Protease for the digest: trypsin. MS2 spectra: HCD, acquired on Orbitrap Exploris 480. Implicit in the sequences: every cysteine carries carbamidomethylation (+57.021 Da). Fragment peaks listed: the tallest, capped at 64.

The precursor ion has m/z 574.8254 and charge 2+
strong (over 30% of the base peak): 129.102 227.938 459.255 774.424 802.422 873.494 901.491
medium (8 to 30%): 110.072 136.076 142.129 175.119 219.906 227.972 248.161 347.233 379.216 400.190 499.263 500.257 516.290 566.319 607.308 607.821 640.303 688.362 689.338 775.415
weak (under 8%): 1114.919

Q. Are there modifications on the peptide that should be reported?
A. Yes, the peptide carries oxidation to kynurenine on W5.

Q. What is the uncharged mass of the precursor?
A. Result 1147.636 Da; calc: (m/z − 1.00728) × 2.

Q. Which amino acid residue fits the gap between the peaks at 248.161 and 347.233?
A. The interval measures 99.072 and matches valine (V), residue mass 99.068.

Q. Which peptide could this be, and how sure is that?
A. RNEVW(+3.99)LVKT (confidence 90%)

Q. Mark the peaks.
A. 248.161 -> y2, 347.233 -> y3, 499.263 -> b4, 689.338 -> b5, 774.424 -> a6, 802.422 -> b6, 873.494 -> a7, 901.491 -> b7

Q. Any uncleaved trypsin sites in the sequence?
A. It contains 2, located after R1 and K8.